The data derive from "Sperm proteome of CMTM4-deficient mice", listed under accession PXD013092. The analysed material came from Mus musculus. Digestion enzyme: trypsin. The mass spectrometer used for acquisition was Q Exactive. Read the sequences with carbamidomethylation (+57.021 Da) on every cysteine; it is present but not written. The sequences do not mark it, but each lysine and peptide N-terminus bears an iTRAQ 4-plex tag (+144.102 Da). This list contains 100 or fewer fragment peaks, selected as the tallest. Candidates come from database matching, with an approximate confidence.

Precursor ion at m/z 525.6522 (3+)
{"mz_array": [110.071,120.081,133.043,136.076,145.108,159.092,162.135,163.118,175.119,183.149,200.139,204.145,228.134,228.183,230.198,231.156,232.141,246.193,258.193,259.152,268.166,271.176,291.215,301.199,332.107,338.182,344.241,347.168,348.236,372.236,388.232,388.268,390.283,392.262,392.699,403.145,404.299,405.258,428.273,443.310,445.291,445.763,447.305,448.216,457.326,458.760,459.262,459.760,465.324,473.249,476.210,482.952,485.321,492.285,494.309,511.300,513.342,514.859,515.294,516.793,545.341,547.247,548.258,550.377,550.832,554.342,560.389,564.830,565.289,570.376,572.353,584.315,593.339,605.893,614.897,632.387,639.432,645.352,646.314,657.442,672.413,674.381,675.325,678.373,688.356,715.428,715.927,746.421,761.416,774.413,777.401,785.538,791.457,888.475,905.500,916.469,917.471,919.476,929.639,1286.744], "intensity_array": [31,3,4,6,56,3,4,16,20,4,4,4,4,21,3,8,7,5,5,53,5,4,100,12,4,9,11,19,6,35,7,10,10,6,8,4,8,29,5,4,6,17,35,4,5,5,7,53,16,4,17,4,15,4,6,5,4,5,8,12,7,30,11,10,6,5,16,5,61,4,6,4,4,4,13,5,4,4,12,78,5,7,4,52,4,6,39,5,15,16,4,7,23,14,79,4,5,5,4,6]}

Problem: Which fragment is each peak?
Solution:
291.215,y1 +K
390.283,y2 +V
447.305,y3 +G
560.389,y4 +L
657.442,y5 +P
929.639,y6 +K
465.324,y6 2+
514.859,y7 2+ +V
550.377,y8 2+ +A
614.897,y9 2+ +E
672.413,y10 2+ +D
232.141,b1 +S
347.168,b2 +D
476.210,b3 +E
547.247,b4 +A
646.314,b5 +V
459.760,b6 2+ +K
564.830,b8 2+ +PL
593.339,b9 2+ +G
605.893,y9-H2O 2+
204.145,a1
448.216,a3
268.166,int PLG
443.310,int AVK
572.353,int EAVK
145.108,cleaved tag

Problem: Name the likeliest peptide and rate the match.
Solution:
1. SDEAVKPLGVK: 99%

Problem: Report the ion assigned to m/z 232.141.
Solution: The peak at m/z 232.141 belongs to b1, i.e. the first residue (S), charge 1+.